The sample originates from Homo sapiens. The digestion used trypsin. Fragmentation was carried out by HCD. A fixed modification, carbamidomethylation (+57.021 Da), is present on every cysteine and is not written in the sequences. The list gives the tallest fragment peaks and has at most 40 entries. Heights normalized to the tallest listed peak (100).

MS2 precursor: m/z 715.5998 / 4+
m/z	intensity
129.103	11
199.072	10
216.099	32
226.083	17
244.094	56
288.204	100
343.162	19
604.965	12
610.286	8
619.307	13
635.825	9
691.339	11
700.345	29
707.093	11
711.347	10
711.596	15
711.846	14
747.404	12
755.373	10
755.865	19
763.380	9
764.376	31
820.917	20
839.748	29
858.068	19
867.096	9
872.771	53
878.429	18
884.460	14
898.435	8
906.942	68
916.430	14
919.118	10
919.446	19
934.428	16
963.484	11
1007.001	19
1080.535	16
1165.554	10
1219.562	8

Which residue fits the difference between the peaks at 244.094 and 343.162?
That is a gap of 99.068, so it matches valine (V) (residue mass 99.068).

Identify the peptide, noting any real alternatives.
NEVNDKFSIGDLQEEEKHKESDLR
Reliability: 0.99

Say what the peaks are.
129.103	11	none
199.072	10	none
216.099	32	a2
226.083	17	b2-H2O
244.094	56	b2
288.204	100	y2
343.162	19	b3
604.965	12	y15³⁺
610.286	8	b11²⁺
619.307	13	y5
635.825	9	y10²⁺
691.339	11	y11-H2O²⁺
700.345	29	y11²⁺
707.093	11	none
711.347	10	p-NH3⁴⁺
711.596	15	p-NH3⁴⁺ 13C
711.846	14	p-NH3⁴⁺ 13C2
747.404	12	y6
755.373	10	y12-H2O²⁺
755.865	19	y12-NH3²⁺
763.380	9	none
764.376	31	y12²⁺
820.917	20	y13²⁺
839.748	29	y21³⁺
858.068	19	b22³⁺
867.096	9	none
872.771	53	y22³⁺
878.429	18	y14²⁺
884.460	14	y7
898.435	8	y15-NH3²⁺
906.942	68	y15²⁺
916.430	14	none
919.118	10	none
919.446	19	none
934.428	16	b8
963.484	11	y16²⁺
1007.001	19	y17²⁺
1080.535	16	y18²⁺
1165.554	10	none
1219.562	8	b11

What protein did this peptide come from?
MAP3K12-binding inhibitory protein 1 (MBIP, Q9NS73), residues 113 to 136.

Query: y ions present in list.
y2, y5, y6, y7, y10, y11, y12, y13, y14, y15, y16, y17, y18, y21 and y22.